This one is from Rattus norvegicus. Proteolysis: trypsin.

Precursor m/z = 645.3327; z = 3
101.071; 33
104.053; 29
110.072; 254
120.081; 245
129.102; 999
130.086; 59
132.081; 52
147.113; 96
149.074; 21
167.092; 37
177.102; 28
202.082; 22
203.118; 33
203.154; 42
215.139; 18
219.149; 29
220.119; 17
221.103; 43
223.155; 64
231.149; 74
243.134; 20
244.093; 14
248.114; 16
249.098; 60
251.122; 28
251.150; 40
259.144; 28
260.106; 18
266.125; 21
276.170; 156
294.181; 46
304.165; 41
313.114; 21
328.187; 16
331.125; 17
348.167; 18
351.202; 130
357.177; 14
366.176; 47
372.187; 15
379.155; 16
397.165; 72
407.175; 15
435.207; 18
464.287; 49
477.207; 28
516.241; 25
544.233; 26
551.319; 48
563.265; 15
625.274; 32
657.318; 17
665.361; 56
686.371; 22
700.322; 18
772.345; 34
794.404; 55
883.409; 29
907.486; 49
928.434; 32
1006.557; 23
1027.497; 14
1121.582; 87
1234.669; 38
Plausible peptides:
#1 (+57.02)-VFMQHIDVLENSLGFK - 0.75
#2 another sequence or form - 0.25
Neutral mass: 1932.976 Da
Peak identities: 129.102 = a(1), 110.072 = H immonium, 120.081 = F immonium, 276.170 = a(2), 351.202 = y(3), 147.113 = y(1), 1121.582 = y(10), 397.165 = int. MQH, 223.155 = int. HI-CO, 130.086 = y(1)-NH3, 665.361 = y(6), 794.404 = y(7), 464.287 = y(4), 907.486 = y(8), 551.319 = y(5), 366.176 = int. HID, 294.181 = y(2), 304.165 = b(2), 251.150 = int. HI, 1234.669 = y(11), 101.071 = Q immonium, 928.434 = b(7), 104.053 = M immonium, 544.233 = int. FMQH, 1006.557 = y(9), 686.371 = y(12)++, 202.082 = int. NS, 266.125 = int. QH, 313.114 = int. ENS-H2O, 243.134 = int. LE, 700.322 = b(5), 260.106 = int. MQ, 215.139 = int. LE-CO, 435.207 = b(3), 331.125 = int. ENS, 328.187 = int. IDV, 563.265 = b(4), 407.175 = int. FMQ, 372.187 = int. NSLG, 357.177 = int. LEN, 1027.497 = b(8), 244.093 = int. EN